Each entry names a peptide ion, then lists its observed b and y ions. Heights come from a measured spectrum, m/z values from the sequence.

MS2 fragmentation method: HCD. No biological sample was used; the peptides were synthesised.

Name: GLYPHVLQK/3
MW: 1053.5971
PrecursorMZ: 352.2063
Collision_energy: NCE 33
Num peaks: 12
147.113 46 y1
171.113 16 b2
244.166 4 y4^2
275.171 18 y2
312.695 100 y5^2
334.182 39 b6^2
361.221 81 y6^2
388.255 49 y3
442.753 4 y7^2
487.324 54 y4
624.383 64 y5
721.436 24 y6

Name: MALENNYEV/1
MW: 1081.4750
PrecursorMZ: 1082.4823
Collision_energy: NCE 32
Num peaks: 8
203.085 100 b2
247.129 7 y2
316.169 72 b3
410.192 9 y3
445.212 40 b4
559.254 32 b5
673.297 36 b6
836.361 34 b7

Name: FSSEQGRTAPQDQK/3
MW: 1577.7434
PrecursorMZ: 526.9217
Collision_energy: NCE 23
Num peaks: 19
147.113 1 y1
235.108 26 b2
275.171 8 y2
308.158 4 y5^2
390.198 1 y3
396.685 1 b7^2
447.209 1 b8^2
451.182 1 b4
482.728 8 b9^2
500.762 5 y9^2
518.257 2 y4
564.791 8 y10^2
579.241 1 b5
615.310 11 y5
629.313 7 y11^2
652.797 5 b12^2
672.829 100 y12^2
716.345 59 y13^2
964.448 2 b9

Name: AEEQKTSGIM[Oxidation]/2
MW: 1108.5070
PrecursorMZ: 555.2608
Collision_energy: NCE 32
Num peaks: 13
166.053 100 y1
201.087 23 b2
279.137 7 y2
330.130 3 b3
455.221 2 y8^2
458.188 4 b4
524.238 3 y5
652.333 9 y6
687.331 4 b6
780.392 6 y7
831.384 16 b8
909.435 16 y8
944.468 9 b9